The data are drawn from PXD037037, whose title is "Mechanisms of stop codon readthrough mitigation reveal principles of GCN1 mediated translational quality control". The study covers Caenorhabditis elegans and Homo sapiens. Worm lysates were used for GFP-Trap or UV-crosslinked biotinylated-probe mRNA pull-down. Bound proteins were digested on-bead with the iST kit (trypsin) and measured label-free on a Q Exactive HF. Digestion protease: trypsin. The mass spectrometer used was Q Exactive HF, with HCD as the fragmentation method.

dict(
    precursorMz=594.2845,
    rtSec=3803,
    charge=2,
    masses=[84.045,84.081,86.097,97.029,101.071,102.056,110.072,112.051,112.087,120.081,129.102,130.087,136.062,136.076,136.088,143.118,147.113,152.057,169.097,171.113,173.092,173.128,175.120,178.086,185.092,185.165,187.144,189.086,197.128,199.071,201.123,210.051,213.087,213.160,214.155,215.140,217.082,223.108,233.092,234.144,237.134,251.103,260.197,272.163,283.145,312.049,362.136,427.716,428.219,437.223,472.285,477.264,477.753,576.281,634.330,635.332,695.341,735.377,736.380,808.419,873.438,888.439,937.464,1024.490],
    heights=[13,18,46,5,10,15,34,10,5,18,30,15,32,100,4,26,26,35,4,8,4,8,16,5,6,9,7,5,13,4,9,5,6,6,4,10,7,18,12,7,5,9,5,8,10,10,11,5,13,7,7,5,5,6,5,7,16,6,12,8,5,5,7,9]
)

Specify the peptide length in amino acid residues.
Its length is 10 residues.

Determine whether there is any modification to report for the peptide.
Yes; carbamidomethylation on C7.

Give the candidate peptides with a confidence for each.
YSELTSC[Carbamidomethyl]LSK
Conf.: near certain

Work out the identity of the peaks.
84.045,immonium E-H2O
84.081,immonium K-NH3
86.097,immonium L/I
102.056,immonium E
129.102,y(1)-H2O
130.087,y(1)-NH3
136.076,immonium Y
147.113,y(1)
223.108,a(2)
233.092,b(2)-H2O
234.144,y(2)
251.103,b(2)
362.136,b(3)-H2O
576.281,y(5)-H2O
695.341,y(6)
808.419,y(7)
937.464,y(8)
1024.490,y(9)

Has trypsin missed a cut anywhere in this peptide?
No site was missed.

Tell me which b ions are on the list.
b2.

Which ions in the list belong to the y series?
y1, y2, y6, y7, y8 and y9.